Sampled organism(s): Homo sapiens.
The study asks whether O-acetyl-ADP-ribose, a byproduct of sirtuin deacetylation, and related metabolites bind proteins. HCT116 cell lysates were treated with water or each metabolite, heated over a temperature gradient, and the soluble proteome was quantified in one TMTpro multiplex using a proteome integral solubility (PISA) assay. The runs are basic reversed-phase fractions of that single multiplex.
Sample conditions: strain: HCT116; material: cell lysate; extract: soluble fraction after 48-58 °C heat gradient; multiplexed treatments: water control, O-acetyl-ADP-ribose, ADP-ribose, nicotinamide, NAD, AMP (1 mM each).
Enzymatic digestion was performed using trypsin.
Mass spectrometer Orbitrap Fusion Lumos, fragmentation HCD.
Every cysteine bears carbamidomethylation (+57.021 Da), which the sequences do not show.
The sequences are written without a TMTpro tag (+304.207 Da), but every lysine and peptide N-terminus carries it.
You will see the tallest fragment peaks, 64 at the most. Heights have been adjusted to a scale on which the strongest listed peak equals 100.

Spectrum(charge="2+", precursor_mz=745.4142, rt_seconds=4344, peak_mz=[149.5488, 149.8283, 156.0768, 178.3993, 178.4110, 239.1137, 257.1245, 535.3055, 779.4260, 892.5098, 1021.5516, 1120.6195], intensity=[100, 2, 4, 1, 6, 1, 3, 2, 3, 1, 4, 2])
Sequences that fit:
#1 ETPFLEVITH, confident, 99%
Formula: C63[13C]7H109N13[15N]2O20
Calculated mass: 1488.8149 Da
Mass error: -0.7 ppm
Backbone bonds with an ion: 7 of 9
Source protein: Ribosome quality control complex subunit NEMF (NEMF, O60524)
Species: Homo sapiens
Measured neutral mass: 1488.814 Da
Marked peaks: b6 1021.5516, y1 156.0768, b4 779.4260, y2 257.1245, b7 1120.6195, b2 535.3055, b5 892.5098, y2-18 239.1137